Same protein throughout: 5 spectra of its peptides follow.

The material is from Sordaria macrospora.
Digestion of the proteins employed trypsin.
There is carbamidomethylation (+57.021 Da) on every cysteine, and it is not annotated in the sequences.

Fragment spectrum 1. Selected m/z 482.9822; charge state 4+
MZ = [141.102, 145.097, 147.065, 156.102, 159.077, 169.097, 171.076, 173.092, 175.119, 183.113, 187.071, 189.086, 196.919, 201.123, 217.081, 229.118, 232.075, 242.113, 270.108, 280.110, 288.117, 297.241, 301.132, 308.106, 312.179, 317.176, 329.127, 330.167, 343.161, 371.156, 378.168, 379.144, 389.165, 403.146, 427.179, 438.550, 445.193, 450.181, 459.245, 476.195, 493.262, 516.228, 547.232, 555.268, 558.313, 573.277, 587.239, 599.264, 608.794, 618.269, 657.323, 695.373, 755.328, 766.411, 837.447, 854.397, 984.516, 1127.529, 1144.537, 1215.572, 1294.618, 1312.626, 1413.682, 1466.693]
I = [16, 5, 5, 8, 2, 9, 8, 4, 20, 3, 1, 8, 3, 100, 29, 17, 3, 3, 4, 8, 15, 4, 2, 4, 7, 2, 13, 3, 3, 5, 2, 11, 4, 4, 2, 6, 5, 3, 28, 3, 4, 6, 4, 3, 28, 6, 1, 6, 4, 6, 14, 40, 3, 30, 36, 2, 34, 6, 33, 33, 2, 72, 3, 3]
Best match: DITDATPACFAAHVFHR
P(correct): 0.99
Other contenders: none
Peak assignments:
141.10: internal PA-CO
145.10: internal AT-CO
159.08: internal DA-CO
169.10: internal PA
173.09: internal AT
175.12: y1
187.07: internal DA
189.09: internal TD-CO
201.12: a2
217.08: internal TD
229.12: b2
232.08: internal AC
270.11: internal TDA-H2O
280.11: internal CF-CO
288.12: internal TDA
308.11: internal CF
312.18: y2
329.13: internal PAC
330.17: b3
379.14: internal ACF
389.17: internal TDAT
427.18: b4-H2O
445.19: b4
450.18: internal ACFA
459.25: y3
476.20: internal PACF
516.23: b5
547.23: internal PACFA
558.31: y4
599.26: b6-H2O
618.27: internal PACFAA
695.37: y5
766.41: y6
837.45: y7
984.52: y8
1127.53: y9-NH3
1144.54: y9
1215.57: y10
1312.63: y11
1413.68: y12

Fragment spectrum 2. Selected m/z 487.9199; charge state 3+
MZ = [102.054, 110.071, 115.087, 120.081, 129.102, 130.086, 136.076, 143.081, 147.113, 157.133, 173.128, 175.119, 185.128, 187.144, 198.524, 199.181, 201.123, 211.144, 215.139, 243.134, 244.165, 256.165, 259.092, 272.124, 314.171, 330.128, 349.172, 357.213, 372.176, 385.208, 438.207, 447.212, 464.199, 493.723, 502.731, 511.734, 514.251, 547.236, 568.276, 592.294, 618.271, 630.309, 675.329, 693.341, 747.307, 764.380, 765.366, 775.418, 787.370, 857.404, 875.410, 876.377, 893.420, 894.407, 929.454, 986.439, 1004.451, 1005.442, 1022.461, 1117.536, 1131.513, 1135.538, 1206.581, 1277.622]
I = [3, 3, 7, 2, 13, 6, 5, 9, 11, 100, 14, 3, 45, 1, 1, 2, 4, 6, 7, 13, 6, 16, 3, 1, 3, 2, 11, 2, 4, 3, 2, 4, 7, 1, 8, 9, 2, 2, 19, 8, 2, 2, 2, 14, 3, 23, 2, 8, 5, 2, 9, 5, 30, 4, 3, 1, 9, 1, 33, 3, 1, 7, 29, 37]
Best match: ALAALEEATKDSDK
P(correct): 0.99
Other contenders: none
Peak assignments:
102.05: Imm-E
115.09: internal AA-CO
129.10: y1-H2O
130.09: y1-NH3
143.08: internal AA
147.11: y1
157.13: a2
185.13: b2
215.14: internal LE-CO
243.13: internal LE
256.17: b3
259.09: internal EE
314.17: internal ALE
330.13: internal EEA
349.17: y3
372.18: internal LEE
385.21: internal AALE
438.21: y8-H2O++
447.21: y8++
464.20: y4
502.73: y9-H2O++
511.73: y9++
568.28: y10++
592.29: y5
630.31: y12-H2O++
675.33: y6-H2O
693.34: y6
764.38: y7
875.41: y8-H2O
893.42: y8
1004.45: y9-H2O
1005.44: y9-NH3
1022.46: y9
1117.54: y10-H2O
1135.54: y10
1206.58: y11
1277.62: y12

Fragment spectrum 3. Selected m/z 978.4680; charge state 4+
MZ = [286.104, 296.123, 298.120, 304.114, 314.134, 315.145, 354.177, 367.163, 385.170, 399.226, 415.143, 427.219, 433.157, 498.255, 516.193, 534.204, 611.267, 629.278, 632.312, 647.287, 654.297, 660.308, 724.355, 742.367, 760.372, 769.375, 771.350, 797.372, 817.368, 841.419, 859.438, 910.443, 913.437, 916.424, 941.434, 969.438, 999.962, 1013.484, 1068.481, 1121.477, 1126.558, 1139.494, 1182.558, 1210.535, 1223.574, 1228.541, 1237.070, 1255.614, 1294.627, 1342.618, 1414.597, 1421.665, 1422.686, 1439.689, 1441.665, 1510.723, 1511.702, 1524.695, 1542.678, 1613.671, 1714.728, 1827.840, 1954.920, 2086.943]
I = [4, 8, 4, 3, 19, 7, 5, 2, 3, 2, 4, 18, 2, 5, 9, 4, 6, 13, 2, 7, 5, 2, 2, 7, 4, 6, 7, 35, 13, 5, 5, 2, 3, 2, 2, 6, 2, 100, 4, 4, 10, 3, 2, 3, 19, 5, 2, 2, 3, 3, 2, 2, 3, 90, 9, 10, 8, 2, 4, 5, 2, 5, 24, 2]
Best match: SDTETILVATSDHETGGLSTAWQAPSELPVYNWHPT
P(correct): 0.99
Other contenders: none
Peak assignments:
286.10: b3-H2O
296.12: internal PSE-H2O
304.11: b3
314.13: internal PSE
315.15: internal WQ
354.18: y3
385.17: internal APSE
415.14: b4-H2O
427.22: internal PSEL
433.16: b4
516.19: b5-H2O
534.20: b5
629.28: b6-H2O
647.29: b6
654.30: y5
660.31: internal PVYNW
742.37: b7-H2O
760.37: b7
797.37: internal PVYNWH
817.37: y6
841.42: b8-H2O
859.44: b8
916.42: y7
1013.48: y8
1126.56: y9
1255.61: y10
1342.62: y11
1421.67: y12-H2O
1422.69: y12-NH3
1439.69: y12
1510.72: y13
1827.84: b18
2086.94: b21

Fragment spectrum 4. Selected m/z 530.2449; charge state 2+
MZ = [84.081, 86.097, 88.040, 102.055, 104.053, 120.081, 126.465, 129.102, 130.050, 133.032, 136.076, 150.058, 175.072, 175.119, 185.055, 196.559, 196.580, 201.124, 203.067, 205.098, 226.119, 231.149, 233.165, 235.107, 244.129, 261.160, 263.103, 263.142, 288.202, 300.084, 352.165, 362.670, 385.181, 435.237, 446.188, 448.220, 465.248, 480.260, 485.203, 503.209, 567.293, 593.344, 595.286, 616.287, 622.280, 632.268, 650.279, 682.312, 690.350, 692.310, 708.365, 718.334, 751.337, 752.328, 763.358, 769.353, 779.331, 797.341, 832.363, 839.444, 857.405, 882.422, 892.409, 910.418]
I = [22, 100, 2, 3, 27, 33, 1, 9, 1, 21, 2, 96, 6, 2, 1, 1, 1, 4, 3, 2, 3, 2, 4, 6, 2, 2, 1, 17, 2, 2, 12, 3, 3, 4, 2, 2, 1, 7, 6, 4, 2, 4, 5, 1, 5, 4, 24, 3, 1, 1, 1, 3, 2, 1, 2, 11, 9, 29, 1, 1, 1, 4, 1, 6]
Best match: DSDKGFFLM
P(correct): 0.99
Other contenders: none
Peak assignments:
84.08: Imm-K-NH3
86.10: Imm-L/I
88.04: a1
104.05: Imm-M
120.08: Imm-F
150.06: y1
175.07: a2
185.06: b2-H2O
203.07: b2
205.10: internal GF
233.17: internal FL-CO
244.13: internal DK
261.16: internal FL
263.14: y2
300.08: b3-H2O
352.17: internal GFF
446.19: b4
448.22: internal DKGF
465.25: internal GFFL
480.26: internal KGFF
485.20: b5-H2O
503.21: b5
622.28: a6
632.27: b6-H2O
650.28: b6
769.35: a7
779.33: b7-H2O
797.34: b7

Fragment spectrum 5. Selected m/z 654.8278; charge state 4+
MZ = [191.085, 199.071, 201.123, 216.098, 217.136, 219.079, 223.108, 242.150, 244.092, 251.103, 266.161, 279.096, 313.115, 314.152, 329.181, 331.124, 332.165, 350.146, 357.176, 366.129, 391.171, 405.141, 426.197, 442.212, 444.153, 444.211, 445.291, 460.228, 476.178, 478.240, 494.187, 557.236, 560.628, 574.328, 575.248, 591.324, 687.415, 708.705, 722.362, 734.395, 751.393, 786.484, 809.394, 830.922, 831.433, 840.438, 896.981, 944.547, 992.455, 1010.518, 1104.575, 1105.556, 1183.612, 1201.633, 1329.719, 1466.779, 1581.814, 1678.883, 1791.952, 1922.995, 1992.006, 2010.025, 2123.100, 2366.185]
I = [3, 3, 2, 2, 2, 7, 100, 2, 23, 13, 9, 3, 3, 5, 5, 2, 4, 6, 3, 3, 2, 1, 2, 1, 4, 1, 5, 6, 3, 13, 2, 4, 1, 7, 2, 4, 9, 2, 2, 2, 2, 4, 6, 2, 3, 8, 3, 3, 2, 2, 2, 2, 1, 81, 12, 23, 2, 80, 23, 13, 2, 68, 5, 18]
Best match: SYN(+0.98)GAISMLPDHKPCGTVLEAAKR
P(correct): 0.99
Other contenders: none
Peak assignments:
191.09: internal SM-CO
201.12: internal IS
219.08: internal SM
223.11: a2
242.15: internal GAI
244.09: internal N(+0.98)GA
251.10: b2
266.16: internal HK
279.10: internal YN(+0.98)
314.15: internal ISM-H2O
329.18: internal GAIS
332.17: internal ISM
350.15: internal PDH
357.18: internal N(+0.98)GAI
366.13: b3
405.14: b4-H2O
445.29: y4
476.18: b5-H2O
478.24: internal PDHK
494.19: b5
574.33: y5
687.42: y6
786.48: y7
830.92: y15-H2O++
831.43: y15-NH3++
944.55: y9
1104.58: y10
1183.61: y22++
1201.63: y11
1329.72: y12
1466.78: y13
1581.81: y14
1678.88: y15
1791.95: y16
1923.00: y17
1992.01: y18-H2O
2010.03: y18
2123.10: y19
2366.19: y22

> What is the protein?
Alkaline phosphatase (SMACR_01952, A0A8S8ZLL2).

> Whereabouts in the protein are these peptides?
SYNGAISMLPDHKPCGTVLEAAKR (163-186), DITDATPACFAAHVFHR (198-214), ALAALEEATKDSDK (325-338), DSDKGFFLM (335-343), SDTETILVATSDHETGGLSTAWQAPSELPVYNWHPT (382-417).

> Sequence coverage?
Coverage: 96 of 592 residues, 16%.